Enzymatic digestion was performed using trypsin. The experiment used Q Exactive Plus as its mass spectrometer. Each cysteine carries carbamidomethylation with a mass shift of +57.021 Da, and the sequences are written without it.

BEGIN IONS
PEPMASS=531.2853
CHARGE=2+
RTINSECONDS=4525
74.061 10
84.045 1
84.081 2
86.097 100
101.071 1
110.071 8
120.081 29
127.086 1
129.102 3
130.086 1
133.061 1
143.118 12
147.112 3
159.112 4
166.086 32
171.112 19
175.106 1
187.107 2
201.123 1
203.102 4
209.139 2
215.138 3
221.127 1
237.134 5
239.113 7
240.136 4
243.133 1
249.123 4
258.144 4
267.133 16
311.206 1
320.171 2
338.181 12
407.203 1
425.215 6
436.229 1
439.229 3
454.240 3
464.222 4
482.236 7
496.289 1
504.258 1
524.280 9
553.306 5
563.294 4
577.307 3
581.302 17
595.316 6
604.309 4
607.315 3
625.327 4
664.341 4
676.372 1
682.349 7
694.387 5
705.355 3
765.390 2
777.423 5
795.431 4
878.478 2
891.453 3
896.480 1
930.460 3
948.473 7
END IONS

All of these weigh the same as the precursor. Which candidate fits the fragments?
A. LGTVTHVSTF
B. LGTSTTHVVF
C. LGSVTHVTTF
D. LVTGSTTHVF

LGSVTHVTTF, option C.

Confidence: very strong
Labelled peaks:
m/z 166.086: y_1
m/z 267.133: y_2
m/z 604.309: y_5
m/z 705.355: y_6
m/z 891.453: y_8
m/z 948.473: y_9
m/z 171.112: b_2
m/z 258.144: b_3
m/z 595.316: b_6
m/z 694.387: b_7
m/z 795.431: b_8
m/z 896.480: b_9
m/z 249.123: y_2-H2O
m/z 930.460: y_9-H2O
m/z 240.136: b_3-H2O
m/z 577.307: b_6-H2O
m/z 676.372: b_7-H2O
m/z 777.423: b_8-H2O
m/z 878.478: b_9-H2O
m/z 143.118: a_2
m/z 159.112: int. SV-CO
m/z 175.106: int. TT-CO
m/z 187.107: int. SV
m/z 201.123: int. VT
m/z 203.102: int. TT
m/z 209.139: int. HV-CO
m/z 237.134: int. HV
m/z 239.113: int. TH
m/z 320.171: int. VTH-H2O
m/z 338.181: int. VTH
m/z 425.215: int. SVTH
m/z 439.229: int. THVT
m/z 74.061: imm. T
m/z 86.097: imm. L/I
m/z 110.071: imm. H
m/z 120.081: imm. F